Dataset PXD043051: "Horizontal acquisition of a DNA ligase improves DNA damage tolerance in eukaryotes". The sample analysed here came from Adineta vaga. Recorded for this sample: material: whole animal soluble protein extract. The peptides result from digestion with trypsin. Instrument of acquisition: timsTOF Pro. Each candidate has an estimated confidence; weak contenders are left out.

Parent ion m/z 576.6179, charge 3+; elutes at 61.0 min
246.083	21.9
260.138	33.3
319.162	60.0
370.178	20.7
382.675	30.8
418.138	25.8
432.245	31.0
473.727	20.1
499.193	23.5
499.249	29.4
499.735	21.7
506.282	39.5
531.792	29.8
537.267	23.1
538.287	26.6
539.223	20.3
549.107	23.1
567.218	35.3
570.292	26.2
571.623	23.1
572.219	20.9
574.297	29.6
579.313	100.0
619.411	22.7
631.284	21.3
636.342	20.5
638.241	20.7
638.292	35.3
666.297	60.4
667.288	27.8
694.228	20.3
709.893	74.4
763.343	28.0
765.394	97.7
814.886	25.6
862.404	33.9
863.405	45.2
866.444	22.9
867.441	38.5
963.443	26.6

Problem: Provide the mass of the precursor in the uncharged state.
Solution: The value is 1726.832 Da, the product of (m/z − 1.00728) and 3.

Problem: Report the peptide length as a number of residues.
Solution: 15 residues long.

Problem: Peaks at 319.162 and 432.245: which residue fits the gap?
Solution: The step is 113.083; leucine or isoleucine (L/I) has residue mass 113.084 and matches it.

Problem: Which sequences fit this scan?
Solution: VDNEHAPVTWFIN[Deamidated]GK
How sure: 95%

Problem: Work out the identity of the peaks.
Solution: 319.16 -> y3 | 432.25 -> y4 | 531.79 -> y9++ | 579.31 -> y5 | 638.29 -> a6 | 666.30 -> b6 | 763.34 -> b7 | 765.39 -> y6 | 814.89 -> y14++ | 862.40 -> b8 | 866.44 -> y7 | 963.44 -> b9

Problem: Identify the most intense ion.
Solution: m/z 579.313 represents y5, namely the last 5 residues (FINGK), charge 1+.

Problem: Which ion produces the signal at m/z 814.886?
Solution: Ion y14++ is the peak at m/z 814.886: the last 14 residues (DNEHAPVTWFINGK), charge 2+.

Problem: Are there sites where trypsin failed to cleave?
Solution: Missed cleavages: none.

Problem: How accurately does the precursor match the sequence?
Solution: m/z (calc) = 576.6178; error = +0.2 ppm.